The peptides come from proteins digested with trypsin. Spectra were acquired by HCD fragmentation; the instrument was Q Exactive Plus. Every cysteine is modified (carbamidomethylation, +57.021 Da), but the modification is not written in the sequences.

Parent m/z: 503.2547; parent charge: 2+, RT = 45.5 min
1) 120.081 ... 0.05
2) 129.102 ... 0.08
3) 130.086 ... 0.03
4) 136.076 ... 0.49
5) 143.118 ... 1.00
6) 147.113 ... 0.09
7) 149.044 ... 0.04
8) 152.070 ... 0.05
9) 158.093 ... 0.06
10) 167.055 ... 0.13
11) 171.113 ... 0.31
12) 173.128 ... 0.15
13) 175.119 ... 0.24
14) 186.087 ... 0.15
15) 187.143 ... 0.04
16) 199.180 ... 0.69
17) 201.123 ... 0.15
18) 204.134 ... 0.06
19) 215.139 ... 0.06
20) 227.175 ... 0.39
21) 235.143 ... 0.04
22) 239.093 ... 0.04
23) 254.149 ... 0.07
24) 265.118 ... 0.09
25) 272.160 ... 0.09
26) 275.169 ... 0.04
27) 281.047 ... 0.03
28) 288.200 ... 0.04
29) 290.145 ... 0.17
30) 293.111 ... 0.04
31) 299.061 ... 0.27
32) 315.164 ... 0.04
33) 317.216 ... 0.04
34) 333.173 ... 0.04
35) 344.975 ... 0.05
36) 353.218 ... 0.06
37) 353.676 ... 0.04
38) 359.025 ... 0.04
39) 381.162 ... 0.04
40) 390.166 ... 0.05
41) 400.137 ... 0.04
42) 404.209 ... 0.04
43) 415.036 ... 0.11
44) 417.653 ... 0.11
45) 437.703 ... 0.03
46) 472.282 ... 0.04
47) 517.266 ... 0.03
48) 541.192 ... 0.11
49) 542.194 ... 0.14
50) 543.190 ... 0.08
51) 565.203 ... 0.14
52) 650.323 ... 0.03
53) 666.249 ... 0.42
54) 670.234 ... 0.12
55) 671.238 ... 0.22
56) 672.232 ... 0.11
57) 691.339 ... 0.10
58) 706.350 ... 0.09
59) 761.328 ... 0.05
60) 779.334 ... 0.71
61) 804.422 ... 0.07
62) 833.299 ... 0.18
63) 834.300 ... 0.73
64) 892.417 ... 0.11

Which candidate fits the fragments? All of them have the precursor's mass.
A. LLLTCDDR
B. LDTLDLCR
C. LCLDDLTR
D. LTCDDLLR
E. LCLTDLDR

Choose A, LLLTCDDR.

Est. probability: 0.99
Identified fragments:
158.093	y1-NH3
175.119	y1
199.180	a2
227.175	b2
290.145	y2
381.162	y6-H2O^2
390.166	y6^2
437.703	y7-H2O^2
565.203	y4
666.249	y5
761.328	y6-H2O
779.334	y6
892.417	y7